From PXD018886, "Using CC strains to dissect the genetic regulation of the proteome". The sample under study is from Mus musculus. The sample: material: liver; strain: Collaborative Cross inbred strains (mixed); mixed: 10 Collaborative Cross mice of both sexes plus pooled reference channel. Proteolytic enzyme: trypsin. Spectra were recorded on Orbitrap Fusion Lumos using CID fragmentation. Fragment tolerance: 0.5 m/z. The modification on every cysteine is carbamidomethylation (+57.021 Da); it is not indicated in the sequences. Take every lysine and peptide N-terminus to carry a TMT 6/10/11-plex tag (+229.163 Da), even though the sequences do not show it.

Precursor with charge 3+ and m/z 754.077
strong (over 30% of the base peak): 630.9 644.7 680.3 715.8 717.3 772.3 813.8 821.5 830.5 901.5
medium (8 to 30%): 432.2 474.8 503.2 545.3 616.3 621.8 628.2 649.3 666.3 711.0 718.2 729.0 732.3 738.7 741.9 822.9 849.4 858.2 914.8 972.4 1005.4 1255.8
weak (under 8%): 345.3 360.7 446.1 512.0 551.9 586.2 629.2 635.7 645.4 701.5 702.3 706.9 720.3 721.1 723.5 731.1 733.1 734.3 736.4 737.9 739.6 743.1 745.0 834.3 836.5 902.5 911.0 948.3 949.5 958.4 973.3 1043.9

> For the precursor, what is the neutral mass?
Take the m/z, subtract 1.00728, multiply what remains by 3, and you get 2259.209 Da.

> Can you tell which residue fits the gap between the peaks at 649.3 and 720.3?
The distance between the peaks is 71.0, which fits the residue mass of alanine (A), 71.0.

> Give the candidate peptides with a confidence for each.
PGQHAGGGGGPWAALTALSGLR (firm, 99%)

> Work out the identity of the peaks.
m/z 345.3: y3
m/z 360.7: b5^2+
m/z 432.2: y4
m/z 446.1: b8^2+
m/z 474.8: b9^2+
m/z 503.2: b10^2+
m/z 545.3: y5
m/z 551.9: b11^2+
m/z 616.3: y6
m/z 628.2: y12^2+
m/z 644.7: b12^2+
m/z 649.3: b4
m/z 680.3: b13^2+
m/z 706.9: b14-18^2+
m/z 715.8: b14^2+
m/z 717.3: y7
m/z 718.2: y7 isotope
m/z 720.3: b5
m/z 772.3: b15^2+
m/z 813.8: b16-18^2+
m/z 822.9: b16^2+
m/z 830.5: y8
m/z 834.3: b7
m/z 849.4: b17-18^2+
m/z 858.2: b17^2+
m/z 901.5: y9
m/z 902.5: y9 isotope
m/z 914.8: b18^2+
m/z 948.3: b9
m/z 949.5: b19-18^2+
m/z 972.4: y10
m/z 973.3: y10 isotope
m/z 1005.4: b10

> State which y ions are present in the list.
y3, y4, y5, y6, y7, y8, y9, y10 and y12.